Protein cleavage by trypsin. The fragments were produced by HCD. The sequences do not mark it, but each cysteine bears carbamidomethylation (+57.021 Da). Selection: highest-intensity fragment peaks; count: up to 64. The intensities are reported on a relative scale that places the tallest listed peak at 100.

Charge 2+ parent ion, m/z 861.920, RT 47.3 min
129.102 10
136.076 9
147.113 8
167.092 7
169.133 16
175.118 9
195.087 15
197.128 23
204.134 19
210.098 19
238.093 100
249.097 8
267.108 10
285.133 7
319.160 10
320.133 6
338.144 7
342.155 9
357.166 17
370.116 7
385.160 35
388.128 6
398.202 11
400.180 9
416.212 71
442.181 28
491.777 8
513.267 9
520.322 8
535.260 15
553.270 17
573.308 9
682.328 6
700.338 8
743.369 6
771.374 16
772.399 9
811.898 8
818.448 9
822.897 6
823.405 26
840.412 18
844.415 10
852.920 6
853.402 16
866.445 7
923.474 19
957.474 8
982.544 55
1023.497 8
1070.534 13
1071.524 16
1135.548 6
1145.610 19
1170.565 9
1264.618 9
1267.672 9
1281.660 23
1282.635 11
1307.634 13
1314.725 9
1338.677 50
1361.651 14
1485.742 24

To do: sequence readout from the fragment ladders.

The precursor at m/z 861.920 with charge 2+ has a neutral mass of 1721.825 Da.

y ladder (C-terminus first), start = water + proton (19.018):
y1 147.113: +128.095 = K
y2 204.134: +57.021 = G
y3 319.160: +115.026 = D
y4 416.212: +97.052 = P
y5 553.270: +137.058 = H
y6 700.338: +147.068 = F
y7 771.374: +71.036 = A
y9 957.474: +186.100 = a gap that could be S + V
y10 1071.524: +114.050 = N
y12 1281.660: +210.136 = a gap that could be L/I + P
y13 1338.677: +57.017 = G
y14 1485.742: +147.065 = F
Taking the last y ion from MH+ leaves 237.09 = a gap, left open

b fragments, read from the N-terminus, starting with one proton (1.007):
b(n) 238.093: +237.086 = a gap, left open
b(n) 385.160: +147.067 = F
b(n) 442.181: +57.021 = G
b(n) 1023.497: +581.316 = a gap, left open
b(n) 1170.565: +147.068 = F
b(n) 1307.634: +137.069 = H

Sequence with mass gaps: [237.086]FG[210.136]N[186.100]AFHPDGK.

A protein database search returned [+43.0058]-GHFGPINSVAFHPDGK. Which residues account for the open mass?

- [+43.0058]-GH: calculated 237.086, observed 237.086
- PI: calculated 210.137, observed 210.136
- SV: calculated 186.100, observed 186.100
Peptide mass: 1721.827 Da (calculated).

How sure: very strong, 99%
Assigned peaks: {"238.093": "b2", "416.212": "y4", "1338.677": "y13", "385.160": "b3", "442.181": "b4", "1485.742": "y14", "1281.660": "y12", "210.098": "a2", "204.134": "y2", "357.166": "a3", "553.270": "y5", "1071.524": "y10", "771.374": "y7", "535.260": "y5-H2O", "1307.634": "b12", "398.202": "y4-H2O", "319.160": "y3", "129.102": "y1-H2O", "1264.618": "y12-NH3", "342.155": "internal HFG", "1170.565": "b11", "700.338": "y6", "147.113": "y1", "811.898": "y15++", "1023.497": "b10", "957.474": "y9", "285.133": "internal HF", "743.369": "y14++", "682.328": "y6-H2O", "852.920": "precursor-H2O++"}